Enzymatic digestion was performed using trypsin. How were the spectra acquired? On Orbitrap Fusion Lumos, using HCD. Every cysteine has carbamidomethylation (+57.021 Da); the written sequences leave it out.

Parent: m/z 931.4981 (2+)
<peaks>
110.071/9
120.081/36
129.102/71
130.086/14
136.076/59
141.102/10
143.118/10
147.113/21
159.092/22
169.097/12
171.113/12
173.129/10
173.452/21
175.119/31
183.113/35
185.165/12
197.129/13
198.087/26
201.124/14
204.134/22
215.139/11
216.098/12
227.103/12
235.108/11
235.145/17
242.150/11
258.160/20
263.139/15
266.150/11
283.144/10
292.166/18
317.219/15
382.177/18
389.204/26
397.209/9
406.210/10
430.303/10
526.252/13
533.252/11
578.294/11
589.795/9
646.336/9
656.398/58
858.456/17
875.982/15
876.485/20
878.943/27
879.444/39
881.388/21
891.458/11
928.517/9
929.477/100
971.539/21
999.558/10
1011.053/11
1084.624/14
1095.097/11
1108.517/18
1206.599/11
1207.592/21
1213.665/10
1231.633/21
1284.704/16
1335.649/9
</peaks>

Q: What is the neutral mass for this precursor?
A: Applying (m/z − 1.00728) × 2 yields 1860.982 Da.

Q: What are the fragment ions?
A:
- y1-18, 129.102
- imm Y, 136.076
- y6, 656.398
- y2, 204.134
- y1, 147.113
- y9, 971.539
- b2, 292.166
- y8, 858.456
- y12, 1284.704
- y3, 317.219
- y1-17, 130.086
- y10, 1084.624
- b11, 1206.599
- b8, 891.458
- b5, 578.294
- b3, 406.210
- y4, 430.303
- y11, 1213.665

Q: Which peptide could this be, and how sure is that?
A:
  YKNTAAELLSDPELLGK (prob. 99%)

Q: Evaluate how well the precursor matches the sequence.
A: That is an error of -0.9 ppm, since the calculated m/z is 931.4989.

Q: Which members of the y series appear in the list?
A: y1, y2, y3, y4, y6, y8, y9, y10, y11 and y12.

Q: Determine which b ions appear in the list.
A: b2, b3, b5, b8 and b11.

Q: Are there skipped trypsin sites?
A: missed=1; after K2.